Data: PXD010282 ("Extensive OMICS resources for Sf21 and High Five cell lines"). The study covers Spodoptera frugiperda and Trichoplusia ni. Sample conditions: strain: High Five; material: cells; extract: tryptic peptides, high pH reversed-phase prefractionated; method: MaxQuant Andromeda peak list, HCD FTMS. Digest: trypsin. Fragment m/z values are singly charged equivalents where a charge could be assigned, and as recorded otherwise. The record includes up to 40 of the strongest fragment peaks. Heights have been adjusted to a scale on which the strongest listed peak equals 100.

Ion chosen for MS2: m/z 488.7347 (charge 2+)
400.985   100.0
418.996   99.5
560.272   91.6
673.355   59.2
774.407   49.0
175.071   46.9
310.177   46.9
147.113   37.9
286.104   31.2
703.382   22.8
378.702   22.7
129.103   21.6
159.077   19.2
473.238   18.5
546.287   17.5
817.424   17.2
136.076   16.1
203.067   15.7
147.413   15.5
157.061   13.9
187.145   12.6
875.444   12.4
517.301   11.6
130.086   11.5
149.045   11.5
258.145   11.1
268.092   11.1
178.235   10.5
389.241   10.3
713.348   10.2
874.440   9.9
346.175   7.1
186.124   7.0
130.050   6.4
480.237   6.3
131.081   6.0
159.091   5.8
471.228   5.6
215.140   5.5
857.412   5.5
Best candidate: DSTLSYYK (secure, 99%)
Chemical formula: C44H65N9O16
Precursor mass error: -0.1 ppm
Bond coverage: 6 of 7
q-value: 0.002
Observed mass: 975.455 Da
Assignments:
| m/z | ion |
|---|---|
| 129.103 | y1-H2O |
| 130.086 | y1-NH3 |
| 136.076 | Y immonium |
| 147.113 | y1 |
| 175.071 | a2 |
| 187.145 | int. TL-CO |
| 203.067 | b2 |
| 215.140 | int. TL |
| 286.104 | b3-H2O |
| 310.177 | y2 |
| 378.702 | y6-H2O^2 |
| 473.238 | y3 |
| 560.272 | y4 |
| 673.355 | y5 |
| 774.407 | y6 |